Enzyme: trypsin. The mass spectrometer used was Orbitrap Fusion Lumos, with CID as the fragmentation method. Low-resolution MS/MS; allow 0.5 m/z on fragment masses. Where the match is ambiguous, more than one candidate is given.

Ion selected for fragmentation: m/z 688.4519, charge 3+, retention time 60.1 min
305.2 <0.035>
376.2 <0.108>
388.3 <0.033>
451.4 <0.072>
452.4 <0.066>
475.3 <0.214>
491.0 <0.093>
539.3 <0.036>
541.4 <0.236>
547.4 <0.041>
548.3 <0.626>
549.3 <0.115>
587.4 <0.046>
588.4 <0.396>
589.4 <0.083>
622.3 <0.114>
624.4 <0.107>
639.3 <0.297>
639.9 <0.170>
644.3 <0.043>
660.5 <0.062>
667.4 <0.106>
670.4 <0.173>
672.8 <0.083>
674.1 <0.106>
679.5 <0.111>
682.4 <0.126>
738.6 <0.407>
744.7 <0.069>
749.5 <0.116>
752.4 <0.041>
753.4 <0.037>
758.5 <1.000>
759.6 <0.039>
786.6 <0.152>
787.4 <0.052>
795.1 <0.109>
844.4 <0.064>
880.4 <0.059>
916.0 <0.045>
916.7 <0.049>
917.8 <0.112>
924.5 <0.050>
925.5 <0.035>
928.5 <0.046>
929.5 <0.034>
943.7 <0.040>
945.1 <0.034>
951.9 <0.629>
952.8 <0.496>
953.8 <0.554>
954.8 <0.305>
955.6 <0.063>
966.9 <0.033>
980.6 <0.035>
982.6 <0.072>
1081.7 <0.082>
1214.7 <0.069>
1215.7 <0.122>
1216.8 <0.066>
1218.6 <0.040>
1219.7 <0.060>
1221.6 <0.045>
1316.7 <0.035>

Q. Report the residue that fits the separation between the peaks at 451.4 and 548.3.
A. Gap 96.9: proline (P), residue mass 97.1.

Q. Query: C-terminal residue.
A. Lysine (K)

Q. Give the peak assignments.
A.
- 451.4: y1 +K[+304.2071]
- 548.3: y2 +P
- 980.6: y3 +K[+304.2071]
- 491.0: y3^2+
- 1081.7: y4 +T
- 541.4: y4^2+
- 639.3: y6^2+ +PV
- 738.6: y8^2+ +PT
- 795.1: y9^2+ +L
- 376.2: b1 +[+304.2071]-A
- 475.3: b2 +V
- 588.4: b3 +L
- 786.6: b5 +PT
- 982.6: b7 +PV
- 758.5: b9^2+ +TK[+304.2071]
- 667.4: b4-H2O
- 749.5: b9-H2O^2+
- 682.4: precursor-H2O^3+
- 549.3: y2 isotope
- 589.4: b3 isotope
- 787.4: b5 isotope

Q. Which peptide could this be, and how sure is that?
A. [+304.2071]-AVLPTPVTK[+304.2071]PK[+304.2071]
Assignment confidence: confident
Alternative assignments: none

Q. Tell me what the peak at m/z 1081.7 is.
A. The peak at m/z 1081.7 comes from y4, that is, the last 4 residues (TKPK), charge 1+.